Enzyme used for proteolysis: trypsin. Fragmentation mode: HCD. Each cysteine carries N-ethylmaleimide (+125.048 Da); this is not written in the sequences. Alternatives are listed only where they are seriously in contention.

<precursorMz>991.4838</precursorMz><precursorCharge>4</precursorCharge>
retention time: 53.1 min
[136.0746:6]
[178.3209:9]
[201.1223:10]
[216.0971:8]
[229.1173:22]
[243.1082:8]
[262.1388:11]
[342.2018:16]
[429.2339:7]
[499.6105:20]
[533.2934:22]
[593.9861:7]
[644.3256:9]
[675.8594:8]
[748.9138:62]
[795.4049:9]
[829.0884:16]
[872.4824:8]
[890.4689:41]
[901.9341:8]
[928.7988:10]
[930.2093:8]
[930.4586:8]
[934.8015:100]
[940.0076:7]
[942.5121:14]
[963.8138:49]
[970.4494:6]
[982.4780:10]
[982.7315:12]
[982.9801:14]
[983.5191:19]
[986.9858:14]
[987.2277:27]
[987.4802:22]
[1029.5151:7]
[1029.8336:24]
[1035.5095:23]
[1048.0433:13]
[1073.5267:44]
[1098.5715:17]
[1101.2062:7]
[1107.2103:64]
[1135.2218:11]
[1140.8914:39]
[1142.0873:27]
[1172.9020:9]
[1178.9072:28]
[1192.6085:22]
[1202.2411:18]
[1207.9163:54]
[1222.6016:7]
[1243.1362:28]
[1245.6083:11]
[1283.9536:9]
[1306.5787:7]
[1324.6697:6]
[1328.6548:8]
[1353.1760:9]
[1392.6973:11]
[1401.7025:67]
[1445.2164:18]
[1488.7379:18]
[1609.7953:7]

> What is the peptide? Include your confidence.
IDISNTTNQSSPGYTTSTESVPADSRRPAAPIDASIDK - 0.99

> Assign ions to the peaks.
y27^3	934.8015
y27^2	1401.7025
y32^3	1107.2103
y14^2	748.9138
y35^3	1207.9163
y28^3	963.8138
y31^3	1073.5267
y17^2	890.4689
y33^3	1140.8914
y34^3	1178.9072
y24^2	1243.1362
y22^2	1142.0873
precursor-NH3^4	987.2277
y30^3	1035.5095
y23^2	1192.6085
b9	987.4802
b2	229.1173
y5	533.2934
y14^3	499.6105
y19^2	983.5191
y29^2	1488.7379
y28^2	1445.2164
y21^2	1098.5715
b3	342.2018
y24^3	829.0884
precursor-H2O^4	986.9858
y20^2	1048.0433
y2	262.1388
y36^3	1245.6083
y27-H2O^2	1392.6973
a2	201.1223
y26^2	1353.1760
y37^3	1283.9536
b6	644.3256
y23^3	795.4049
internal NT	216.0971
internal NQ	243.1082
y31^2	1609.7953
b4	429.2339
y17^3	593.9861
y18^2	940.0076
Imm-Y	136.0746
b9-NH3	970.4494
y25^2	1324.6697

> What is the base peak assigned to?
m/z 934.8015 represents y27^3, namely the last 27 residues (PGYTTSTESVPADSRRPAAPIDASIDK), charge 3+.